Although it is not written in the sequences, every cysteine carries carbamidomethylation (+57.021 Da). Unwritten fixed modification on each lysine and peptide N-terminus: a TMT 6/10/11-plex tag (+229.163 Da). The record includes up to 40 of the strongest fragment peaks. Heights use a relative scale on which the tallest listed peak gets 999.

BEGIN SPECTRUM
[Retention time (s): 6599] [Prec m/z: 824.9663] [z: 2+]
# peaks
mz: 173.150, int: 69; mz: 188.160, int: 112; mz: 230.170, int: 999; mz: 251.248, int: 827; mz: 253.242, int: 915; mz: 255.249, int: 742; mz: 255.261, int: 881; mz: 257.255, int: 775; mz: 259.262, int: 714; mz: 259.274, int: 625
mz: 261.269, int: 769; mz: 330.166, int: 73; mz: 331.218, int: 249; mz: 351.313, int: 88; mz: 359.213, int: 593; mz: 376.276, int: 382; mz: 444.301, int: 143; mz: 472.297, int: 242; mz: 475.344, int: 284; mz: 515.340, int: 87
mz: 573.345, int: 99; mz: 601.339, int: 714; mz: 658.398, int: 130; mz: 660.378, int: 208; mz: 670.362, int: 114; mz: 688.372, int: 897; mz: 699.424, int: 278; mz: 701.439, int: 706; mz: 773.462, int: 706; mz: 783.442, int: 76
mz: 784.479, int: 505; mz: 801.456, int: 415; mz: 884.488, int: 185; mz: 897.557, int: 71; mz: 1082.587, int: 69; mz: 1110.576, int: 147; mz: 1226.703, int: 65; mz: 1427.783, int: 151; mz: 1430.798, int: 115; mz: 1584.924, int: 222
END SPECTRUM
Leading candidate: ELESIM(ox)PEVK - 0.99
Elemental formula: C67[13C]8H127N13[15N]2O23S; Theoretical neutral mass: 1647.9159 Da; Explained intensity: 50%; Backbone bonds with an ion: 8 of 9; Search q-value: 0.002; Precursor neutral mass: 1647.918 Da; Residues the ladder does not order: P7-E8
Fragment annotation: [(376.276, "y1"), (475.344, "y2"), (701.439, "y4"), (359.213, "b1"), (472.297, "b2"), (601.339, "b3"), (688.372, "b4"), (801.456, "b5"), (784.479, "y5-CH4SO"), (897.557, "y6-CH4SO"), (670.362, "b4-H2O"), (783.442, "b5-H2O"), (884.488, "b6-CH4SO"), (331.218, "a1"), (444.301, "a2"), (573.345, "a3"), (660.378, "a4"), (773.462, "a5"), (330.166, "internal-LES"), (230.170, "intact tag")]

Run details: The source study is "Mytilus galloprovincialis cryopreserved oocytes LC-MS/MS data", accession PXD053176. Biological source: Mytilus galloprovincialis. Sample details: material: oocytes; multiplexed conditions: seawater control, DMSO 1.5 M, ethylene glycol 1.5 M, each cryoprotectant with flash freezing or monitored slow freezing; fraction: 4. The peptides come from proteins digested with trypsin. The peptides were measured on LTQ Orbitrap Elite.